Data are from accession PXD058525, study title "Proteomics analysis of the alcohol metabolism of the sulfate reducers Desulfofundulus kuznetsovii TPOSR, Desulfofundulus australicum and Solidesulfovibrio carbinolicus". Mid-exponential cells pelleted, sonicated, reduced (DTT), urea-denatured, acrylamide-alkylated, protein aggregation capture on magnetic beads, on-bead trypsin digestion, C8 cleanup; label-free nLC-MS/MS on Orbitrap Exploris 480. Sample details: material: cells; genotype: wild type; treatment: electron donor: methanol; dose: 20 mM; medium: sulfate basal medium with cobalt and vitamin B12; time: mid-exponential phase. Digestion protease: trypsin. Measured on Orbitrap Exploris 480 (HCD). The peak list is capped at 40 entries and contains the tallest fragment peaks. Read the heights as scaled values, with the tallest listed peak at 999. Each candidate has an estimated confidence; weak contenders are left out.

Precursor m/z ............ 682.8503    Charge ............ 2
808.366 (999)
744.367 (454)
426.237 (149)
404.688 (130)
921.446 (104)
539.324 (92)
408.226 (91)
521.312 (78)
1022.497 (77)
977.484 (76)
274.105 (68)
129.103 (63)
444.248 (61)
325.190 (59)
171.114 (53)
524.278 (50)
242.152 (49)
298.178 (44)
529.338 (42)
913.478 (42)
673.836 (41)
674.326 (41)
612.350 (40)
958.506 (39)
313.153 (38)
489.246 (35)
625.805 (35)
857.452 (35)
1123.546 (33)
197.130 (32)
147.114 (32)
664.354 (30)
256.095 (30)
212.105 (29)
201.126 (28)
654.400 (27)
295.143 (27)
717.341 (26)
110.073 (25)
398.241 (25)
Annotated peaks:
m/z 808.366: y8
m/z 404.688: y8(2+)
m/z 921.446: y9
m/z 1022.497: y10
m/z 1123.546: y11
m/z 171.114: b2
m/z 242.152: b3
m/z 444.248: b5
m/z 744.367: y8-CH4SO
m/z 857.452: y9-CH4SO
m/z 958.506: y10-CH4SO
m/z 325.190: b4-H2O
m/z 426.237: b5-H2O
m/z 539.324: b6-H2O
m/z 673.836: precursor-H2O(2+)
Sequences that fit:
* LGATTIPM[+15.9949]SGGSTR (prob. 0.90)
Modified residues: oxidation on M8
Molecular formula: C55H97N17O21S
Precursor error: +6.9 ppm
Explained intensity: 69%
Bonds covered: 5 of 13
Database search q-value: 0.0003
From protein: Phenylacetate-coenzyme A ligase (C3Y92_11740, A0A4P6HLJ0)
Order taken from the database: L1-G2, P7-R14